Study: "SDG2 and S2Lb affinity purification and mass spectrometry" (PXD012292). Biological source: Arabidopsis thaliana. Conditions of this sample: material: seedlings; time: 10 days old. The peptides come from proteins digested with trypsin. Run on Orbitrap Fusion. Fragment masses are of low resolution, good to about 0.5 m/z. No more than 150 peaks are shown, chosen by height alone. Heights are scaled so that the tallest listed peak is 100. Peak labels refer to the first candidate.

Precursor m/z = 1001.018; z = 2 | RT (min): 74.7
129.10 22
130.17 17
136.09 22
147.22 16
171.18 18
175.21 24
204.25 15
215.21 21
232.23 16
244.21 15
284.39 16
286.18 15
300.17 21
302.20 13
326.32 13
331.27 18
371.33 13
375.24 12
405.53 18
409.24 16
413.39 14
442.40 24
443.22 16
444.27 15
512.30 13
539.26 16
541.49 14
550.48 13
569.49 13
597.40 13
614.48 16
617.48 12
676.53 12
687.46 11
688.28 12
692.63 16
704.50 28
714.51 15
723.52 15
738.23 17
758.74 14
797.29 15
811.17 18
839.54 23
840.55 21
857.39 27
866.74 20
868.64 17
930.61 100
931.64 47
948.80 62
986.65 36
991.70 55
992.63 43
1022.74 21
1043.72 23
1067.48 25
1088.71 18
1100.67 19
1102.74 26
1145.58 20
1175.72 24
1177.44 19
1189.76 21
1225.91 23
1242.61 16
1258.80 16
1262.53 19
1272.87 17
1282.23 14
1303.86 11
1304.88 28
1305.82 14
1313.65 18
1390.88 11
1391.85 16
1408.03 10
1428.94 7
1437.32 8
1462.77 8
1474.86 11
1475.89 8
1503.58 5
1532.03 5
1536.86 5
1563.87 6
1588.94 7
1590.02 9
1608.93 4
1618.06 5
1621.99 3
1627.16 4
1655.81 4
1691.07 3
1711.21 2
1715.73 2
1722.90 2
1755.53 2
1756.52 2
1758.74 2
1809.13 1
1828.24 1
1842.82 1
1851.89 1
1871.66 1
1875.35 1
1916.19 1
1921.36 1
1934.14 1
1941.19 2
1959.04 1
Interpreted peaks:
* 136.09 = imm. Y
* 171.18 = b2
* 175.21 = y1
* 215.21 = y2-NH3
* 232.23 = y2
* 300.17 = b3
* 331.27 = y3
* 413.39 = b4
* 597.40 = b6-NH3
* 614.48 = b6
* 687.46 = y6-NH3
* 704.50 = y6
* 738.23 = y13^2+
* 839.54 = b8-H2O
* 857.39 = b8
* 930.61 = y8
* 931.64 = y8 13C
* 991.70 = precursor-H2O^2+
* 1043.72 = y9
* 1258.80 = y11
* 1474.86 = y13
* 1475.89 = y13 13C
* 1588.94 = y14
* 1590.02 = y14 13C
Candidate: GLEINSENTLPEPYIVGR
Confidence in the match: almost certain
Mods: none | Share of listed intensity explained: 33% | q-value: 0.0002 | Precursor neutral mass: 2000.021 Da | Stretches of unproven order: G1-L2, P11-E12, P13-I15